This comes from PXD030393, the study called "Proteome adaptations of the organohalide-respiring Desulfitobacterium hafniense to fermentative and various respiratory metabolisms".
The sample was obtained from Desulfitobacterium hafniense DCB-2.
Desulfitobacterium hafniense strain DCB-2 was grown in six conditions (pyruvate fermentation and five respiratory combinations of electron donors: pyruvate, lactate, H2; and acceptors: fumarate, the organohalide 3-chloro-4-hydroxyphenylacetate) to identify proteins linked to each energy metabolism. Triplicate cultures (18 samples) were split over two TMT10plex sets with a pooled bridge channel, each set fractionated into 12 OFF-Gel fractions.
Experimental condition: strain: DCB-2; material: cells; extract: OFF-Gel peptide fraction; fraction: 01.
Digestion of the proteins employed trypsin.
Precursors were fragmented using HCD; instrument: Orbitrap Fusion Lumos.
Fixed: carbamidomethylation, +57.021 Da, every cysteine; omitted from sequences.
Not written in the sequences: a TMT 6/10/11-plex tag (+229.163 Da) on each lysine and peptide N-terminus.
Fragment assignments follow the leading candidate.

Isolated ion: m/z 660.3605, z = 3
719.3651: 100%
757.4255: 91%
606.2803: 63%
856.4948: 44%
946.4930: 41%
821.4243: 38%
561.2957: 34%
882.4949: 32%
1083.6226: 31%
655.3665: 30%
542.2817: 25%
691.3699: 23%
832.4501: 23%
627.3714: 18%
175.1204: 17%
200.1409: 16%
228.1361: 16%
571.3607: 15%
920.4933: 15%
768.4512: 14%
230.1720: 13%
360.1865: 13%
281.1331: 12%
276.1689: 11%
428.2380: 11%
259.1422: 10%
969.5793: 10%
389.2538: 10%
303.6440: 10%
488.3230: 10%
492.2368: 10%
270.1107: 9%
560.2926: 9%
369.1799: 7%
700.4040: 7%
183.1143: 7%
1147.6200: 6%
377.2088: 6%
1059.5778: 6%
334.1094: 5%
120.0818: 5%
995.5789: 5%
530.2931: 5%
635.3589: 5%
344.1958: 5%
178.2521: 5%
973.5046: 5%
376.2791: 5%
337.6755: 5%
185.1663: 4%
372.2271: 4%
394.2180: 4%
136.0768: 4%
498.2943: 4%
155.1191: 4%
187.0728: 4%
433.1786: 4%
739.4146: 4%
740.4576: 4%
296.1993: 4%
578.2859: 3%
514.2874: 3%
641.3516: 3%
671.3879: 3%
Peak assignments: 175.12 (y1), 276.17 (y2), 389.25 (y3), 488.32 (y4), 635.36 (y5), 821.42 (y7), 920.49 (y8), 1147.62 (y10), 377.21 (b1), 492.24 (b2), 606.28 (b3), 719.37 (b4), 832.45 (b5), 946.49 (b6), 1059.58 (b7), 259.14 (y2-NH3), 372.23 (y3-NH3), 571.36 (y5-CH4SO), 700.40 (y6-CH4SO), 757.43 (y7-CH4SO), 856.49 (y8-CH4SO), 969.58 (y9-CH4SO), 1083.62 (y10-CH4SO), 428.24 (b2-CH4SO), 542.28 (b3-CH4SO), 655.37 (b4-CH4SO), 768.45 (b5-CH4SO), 882.49 (b6-CH4SO), 995.58 (b7-CH4SO), 578.29 (a3), 691.37 (a4), 334.11 (GEM(ox) internal), 433.18 (VGEM(ox) internal), 230.17 (tag ion)
Peptide call: M(ox)DNLINLVGEM(ox)VITR (very strong)
Elemental formula: C81[13C]4H148N21[15N]O27S2
Matched intensity: 76%
Cleavages seen: 13 of 14
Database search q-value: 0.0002
Taxon: Desulfitobacterium hafniense
Observed mass: 1978.060 Da